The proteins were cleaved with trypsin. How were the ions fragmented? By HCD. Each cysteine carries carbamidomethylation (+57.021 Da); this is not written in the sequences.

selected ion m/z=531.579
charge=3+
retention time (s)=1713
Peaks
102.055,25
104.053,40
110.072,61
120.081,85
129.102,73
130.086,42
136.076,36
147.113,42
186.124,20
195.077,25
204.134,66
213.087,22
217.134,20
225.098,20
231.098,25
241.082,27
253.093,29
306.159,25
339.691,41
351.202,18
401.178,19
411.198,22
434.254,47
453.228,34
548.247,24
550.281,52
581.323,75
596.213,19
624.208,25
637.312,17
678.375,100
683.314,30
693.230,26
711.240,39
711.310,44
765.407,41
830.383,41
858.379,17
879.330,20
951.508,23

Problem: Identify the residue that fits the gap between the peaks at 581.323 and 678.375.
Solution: They sit 97.052 apart, and that matches proline (P) (residue mass 97.053).

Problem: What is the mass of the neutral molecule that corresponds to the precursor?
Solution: Using (m/z − 1.00728) × 3, the mass is 1591.715 Da.

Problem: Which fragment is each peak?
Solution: y1+ (147.113); y3+ (434.254); y4+ (581.323); y5+ (678.375); y5++ (339.691); y6+ (765.407); y8+ (951.508); y1-H2O+ (129.102); y1-NH3+ (130.086); b2-H2O+ (241.082); b5-H2O+ (624.208); b6-H2O+ (711.240); a1+ (102.055); a2+ (231.098); int HS (225.098); int DH (253.093); int HSVS (411.198); immonium M (104.053); immonium H (110.072); immonium F (120.081)

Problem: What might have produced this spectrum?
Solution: EEMDHSVSPFMRK
Reliability: 99%
Competing matches: none
Likely interfering peptide: ERDFYFGK/2 at m/z 531.26, with y2+ (204.134); y3+ (351.202); b3+ (401.178); b4+ (548.247); b5+ (711.310); b6+ (858.379)